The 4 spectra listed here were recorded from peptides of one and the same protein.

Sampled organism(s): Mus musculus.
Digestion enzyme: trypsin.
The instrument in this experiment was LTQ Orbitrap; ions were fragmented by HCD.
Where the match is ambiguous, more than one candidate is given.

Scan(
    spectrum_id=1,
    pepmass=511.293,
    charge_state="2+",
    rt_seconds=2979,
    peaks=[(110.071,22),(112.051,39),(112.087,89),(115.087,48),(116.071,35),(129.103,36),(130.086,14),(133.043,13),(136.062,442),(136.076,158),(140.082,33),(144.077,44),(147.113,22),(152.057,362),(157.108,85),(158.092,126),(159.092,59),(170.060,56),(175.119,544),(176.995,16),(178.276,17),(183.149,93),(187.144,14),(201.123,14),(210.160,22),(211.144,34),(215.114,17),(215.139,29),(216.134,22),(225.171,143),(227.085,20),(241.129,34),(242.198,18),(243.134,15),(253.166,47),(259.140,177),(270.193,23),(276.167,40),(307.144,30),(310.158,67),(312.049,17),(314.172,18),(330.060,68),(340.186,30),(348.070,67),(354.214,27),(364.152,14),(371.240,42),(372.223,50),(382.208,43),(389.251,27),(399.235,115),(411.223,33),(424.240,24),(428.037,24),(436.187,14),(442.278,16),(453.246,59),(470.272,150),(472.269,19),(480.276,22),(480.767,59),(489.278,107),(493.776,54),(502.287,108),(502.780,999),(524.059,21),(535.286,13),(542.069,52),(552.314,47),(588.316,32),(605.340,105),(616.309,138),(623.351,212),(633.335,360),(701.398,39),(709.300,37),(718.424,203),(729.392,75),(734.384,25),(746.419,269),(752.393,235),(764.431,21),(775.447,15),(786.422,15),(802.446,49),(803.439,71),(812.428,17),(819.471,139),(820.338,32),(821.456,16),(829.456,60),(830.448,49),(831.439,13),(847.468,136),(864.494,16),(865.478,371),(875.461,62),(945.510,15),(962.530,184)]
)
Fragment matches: precursor-NH3++ = 502.78, y1+ = 175.12, y7+ = 865.48, b5+ = 633.34, b6+ = 746.42, y6+ = 752.39, y5+ = 623.35, a6+ = 718.42, y2-NH3+ = 259.14, imm(Y) = 136.08, b4+ = 470.27, a7+ = 819.47, b5-NH3+ = 616.31, b7+ = 847.47, y1-NH3+ = 158.09, b3+ = 399.24, precursor-H2O++ = 502.29, y5-H2O+ = 605.34, imm(R-NH3) = 112.09, y1-H2O+ = 157.11, b6-NH3+ = 729.39, b7-H2O+ = 829.46, b4-NH3+ = 453.25, y3-NH3+ = 372.22, b7-NH3+ = 830.45, b2-NH3+ = 253.17, y4+ = 552.31, b3-NH3+ = 382.21, a3+ = 371.24, y2+ = 276.17, internal LT = 215.14, y3+ = 389.25, y6-H2O+ = 734.38, b7++ = 424.24, b2+ = 270.19, a2+ = 242.20, internal LEA = 314.17, a4+ = 442.28, internal LE = 243.13, internal LT-CO = 187.14, internal EAY = 364.15, y4-NH3+ = 535.29
First choice: RLEAYLTR
Match probability: 0.99

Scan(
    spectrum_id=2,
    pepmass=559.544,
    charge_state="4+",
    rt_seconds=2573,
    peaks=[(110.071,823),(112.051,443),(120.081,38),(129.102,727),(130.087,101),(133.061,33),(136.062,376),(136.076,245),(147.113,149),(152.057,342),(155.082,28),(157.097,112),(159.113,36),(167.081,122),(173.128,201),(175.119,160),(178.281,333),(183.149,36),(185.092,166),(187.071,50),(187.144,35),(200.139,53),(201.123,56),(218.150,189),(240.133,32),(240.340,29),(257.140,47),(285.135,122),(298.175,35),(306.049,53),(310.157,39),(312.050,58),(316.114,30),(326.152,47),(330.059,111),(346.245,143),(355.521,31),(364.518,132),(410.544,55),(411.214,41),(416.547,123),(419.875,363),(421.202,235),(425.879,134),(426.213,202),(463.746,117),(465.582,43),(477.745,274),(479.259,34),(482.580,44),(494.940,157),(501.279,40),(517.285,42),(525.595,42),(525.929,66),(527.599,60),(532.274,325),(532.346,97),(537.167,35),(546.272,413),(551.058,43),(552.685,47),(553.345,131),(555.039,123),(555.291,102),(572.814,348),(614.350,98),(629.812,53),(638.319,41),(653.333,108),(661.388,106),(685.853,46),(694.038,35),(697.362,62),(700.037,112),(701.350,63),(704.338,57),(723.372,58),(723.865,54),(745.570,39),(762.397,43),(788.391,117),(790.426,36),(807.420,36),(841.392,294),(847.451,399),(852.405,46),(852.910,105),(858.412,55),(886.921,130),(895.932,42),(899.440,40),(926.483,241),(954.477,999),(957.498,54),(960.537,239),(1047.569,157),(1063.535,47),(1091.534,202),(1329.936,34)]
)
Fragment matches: b8+ = 954.48, imm(H) = 110.07, y1-H2O+ = 129.10, b9++ = 546.27, y8+ = 847.45, y11++ = 572.81, b7+ = 841.39, b8++ = 477.75, a8+ = 926.48, y9+ = 960.54, b7++ = 421.20, b11+++ isotope = 426.21, b9+ = 1091.53, y2+ = 218.15, internal PS = 185.09, y10+ = 1047.57, y1+ = 147.11, y3+ = 346.25, b11+++ = 425.88, b9+++ = 364.52, b16-H2O++ = 886.92, precursor-H2O++++ = 555.04, internal PS-H2O = 167.08, b2+ = 285.14, y19+++ = 700.04, internal PS-CO = 157.10, y6+ = 661.39, precursor-NH3++++ = 555.29, y1-NH3+ = 130.09, y5+ = 532.35, b14+++ isotope = 525.93, b13++ = 723.37, y2-NH3+ = 201.12, y2-H2O+ = 200.14, internal GE = 187.07, a2+ = 257.14, b15++ = 852.41, b12-H2O++ = 685.85, b13+++ = 482.58, b14+++ = 525.60, b16++ = 895.93, b11++ = 638.32, imm(F) = 120.08, y7+ = 790.43, internal PSL = 298.18, internal GEE = 316.11
First choice: HFAREEAIHPSLGEESVKAK
Match probability: 0.99

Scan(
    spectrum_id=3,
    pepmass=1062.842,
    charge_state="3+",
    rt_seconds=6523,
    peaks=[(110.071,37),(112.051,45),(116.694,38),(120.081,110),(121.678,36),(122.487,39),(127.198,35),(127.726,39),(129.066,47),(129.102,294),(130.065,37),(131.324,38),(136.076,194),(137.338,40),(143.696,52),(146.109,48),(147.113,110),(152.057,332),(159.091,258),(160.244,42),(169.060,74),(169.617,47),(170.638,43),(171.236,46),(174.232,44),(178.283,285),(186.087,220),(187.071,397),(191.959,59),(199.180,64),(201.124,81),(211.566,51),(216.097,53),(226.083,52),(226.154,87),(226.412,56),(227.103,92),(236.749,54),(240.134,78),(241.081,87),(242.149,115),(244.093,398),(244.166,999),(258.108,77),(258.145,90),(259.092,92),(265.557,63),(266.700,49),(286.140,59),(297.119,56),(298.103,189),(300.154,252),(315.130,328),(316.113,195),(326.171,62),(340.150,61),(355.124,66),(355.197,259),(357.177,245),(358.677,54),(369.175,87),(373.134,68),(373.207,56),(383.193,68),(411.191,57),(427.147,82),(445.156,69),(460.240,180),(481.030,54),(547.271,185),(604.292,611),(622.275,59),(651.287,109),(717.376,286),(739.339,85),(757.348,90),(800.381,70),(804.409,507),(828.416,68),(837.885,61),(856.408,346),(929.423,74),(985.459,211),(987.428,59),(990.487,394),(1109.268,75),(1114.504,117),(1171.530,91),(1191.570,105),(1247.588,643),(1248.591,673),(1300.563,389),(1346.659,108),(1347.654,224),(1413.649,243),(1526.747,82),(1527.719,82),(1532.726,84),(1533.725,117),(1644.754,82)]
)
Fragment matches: y2+ = 244.17, y12+ isotope = 1248.59, y12+ = 1247.59, y6+ = 604.29, y8+ = 804.41, internal QD = 244.09, internal GE = 187.07, y9+ = 990.49, b13+ = 1300.56, b9+ = 856.41, internal QDA = 315.13, y1-H2O+ = 129.10, y7+ = 717.38, y3-H2O+ = 355.20, imm(W) = 159.09, internal AVE = 300.15, internal LQD = 357.18, b14+ = 1413.65, b2+ = 186.09, b10+ = 985.46, internal GEE = 316.11, internal GEE-H2O = 298.10, y5+ = 547.27, y4+ = 460.24, b11+ = 1114.50, y15+ isotope = 1533.73, internal LQ = 242.15, y1+ = 147.11, y13+ = 1346.66, internal EE = 259.09, internal EP = 227.10, b12+ = 1171.53, b8+ = 757.35, internal EK = 258.15, internal EE-H2O = 241.08, y2-H2O+ = 226.15, b8-H2O+ = 739.34, y15+ = 1532.73, internal SL = 201.12, internal EK-H2O = 240.13, internal GEA = 258.11, b2-NH3+ = 169.06, internal EEGE = 445.16, internal GGEE = 373.13, a9+ = 828.42, internal DAV = 286.14, y3+ = 373.21, internal QD-CO = 216.10, b3-NH3+ = 226.08
First choice: GQGGEEKAVEEGELLQDAVGEAWSLGSSEPK
Match probability: 0.99

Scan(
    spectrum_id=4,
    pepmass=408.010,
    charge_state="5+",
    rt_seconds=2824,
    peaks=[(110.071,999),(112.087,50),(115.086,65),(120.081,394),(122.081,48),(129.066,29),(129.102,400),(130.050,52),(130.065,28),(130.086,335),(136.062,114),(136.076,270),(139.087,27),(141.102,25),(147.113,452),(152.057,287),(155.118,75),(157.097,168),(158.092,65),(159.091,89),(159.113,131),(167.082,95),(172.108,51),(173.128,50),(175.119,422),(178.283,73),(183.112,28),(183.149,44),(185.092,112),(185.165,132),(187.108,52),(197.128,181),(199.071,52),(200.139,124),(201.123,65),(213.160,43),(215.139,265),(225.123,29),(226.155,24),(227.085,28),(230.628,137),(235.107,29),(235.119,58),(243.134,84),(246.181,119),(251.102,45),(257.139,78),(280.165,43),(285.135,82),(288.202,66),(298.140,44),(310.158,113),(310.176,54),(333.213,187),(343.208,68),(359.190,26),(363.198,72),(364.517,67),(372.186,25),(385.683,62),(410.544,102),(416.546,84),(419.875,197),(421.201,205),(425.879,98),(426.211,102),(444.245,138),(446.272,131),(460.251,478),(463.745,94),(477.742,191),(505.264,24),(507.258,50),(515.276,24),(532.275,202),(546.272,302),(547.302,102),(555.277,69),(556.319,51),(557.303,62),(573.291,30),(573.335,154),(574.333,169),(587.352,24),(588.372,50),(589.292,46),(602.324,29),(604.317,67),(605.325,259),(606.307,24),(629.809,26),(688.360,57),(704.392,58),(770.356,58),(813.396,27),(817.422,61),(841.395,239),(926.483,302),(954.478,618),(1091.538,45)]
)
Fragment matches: imm(H) = 110.07, b8+ = 954.48, y1+ = 147.11, y1-H2O+ = 129.10, imm(F) = 120.08, y1-NH3+ = 130.09, a8+ = 926.48, b9++ = 546.27, b7+ = 841.40, b7++ = 421.20, b8++ = 477.74, y3+ = 333.21, y4-H2O+ = 444.25, y2+ = 246.18, b11+++ isotope = 426.21, b11+++ = 425.88, b2+ = 285.14, a2+ = 257.14, b9+++ = 364.52, b6++ = 385.68, b6+ = 770.36, imm(R-NH3) = 112.09, b9+ = 1091.54, y5-H2O+ = 573.29, a7+ = 813.40
First choice: HFAREEAIHPSLGEESVK
Match probability: 0.99

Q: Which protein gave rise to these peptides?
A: Nestin (Nes, Q6P5H2).